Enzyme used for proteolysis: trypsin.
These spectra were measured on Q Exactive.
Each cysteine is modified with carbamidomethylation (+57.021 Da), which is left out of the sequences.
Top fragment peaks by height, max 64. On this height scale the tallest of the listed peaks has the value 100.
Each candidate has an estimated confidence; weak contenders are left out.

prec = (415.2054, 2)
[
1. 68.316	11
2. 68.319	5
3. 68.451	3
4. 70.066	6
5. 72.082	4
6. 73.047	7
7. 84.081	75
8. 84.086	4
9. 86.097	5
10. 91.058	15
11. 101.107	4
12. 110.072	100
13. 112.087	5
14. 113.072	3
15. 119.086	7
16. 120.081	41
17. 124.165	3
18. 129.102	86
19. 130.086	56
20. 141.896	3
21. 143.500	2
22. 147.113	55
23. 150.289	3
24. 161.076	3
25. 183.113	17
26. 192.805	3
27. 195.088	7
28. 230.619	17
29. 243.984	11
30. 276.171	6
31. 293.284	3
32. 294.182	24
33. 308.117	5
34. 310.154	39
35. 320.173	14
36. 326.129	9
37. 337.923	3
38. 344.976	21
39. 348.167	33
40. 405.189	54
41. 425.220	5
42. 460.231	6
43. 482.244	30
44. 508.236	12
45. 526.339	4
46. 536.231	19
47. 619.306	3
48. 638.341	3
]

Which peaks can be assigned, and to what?
72.082 imm(V), 84.081 imm(K-NH3), 101.107 imm(K), 110.072 imm(H), 120.081 imm(F), 129.102 y_1-H2O, 130.086 y_1-NH3, 147.113 y_1, 183.113 a_2, 195.088 internal HG, 276.171 y_2-H2O, 294.182 y_2, 310.154 y_5++, 320.173 a_3, 326.129 internal HGM, 348.167 b_3, 405.189 b_4, 425.220 y_3, 482.244 y_4, 508.236 a_5, 536.231 b_5, 619.306 y_5

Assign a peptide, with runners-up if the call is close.
[-17.0265]-QVHGMFK
Confidence: 98%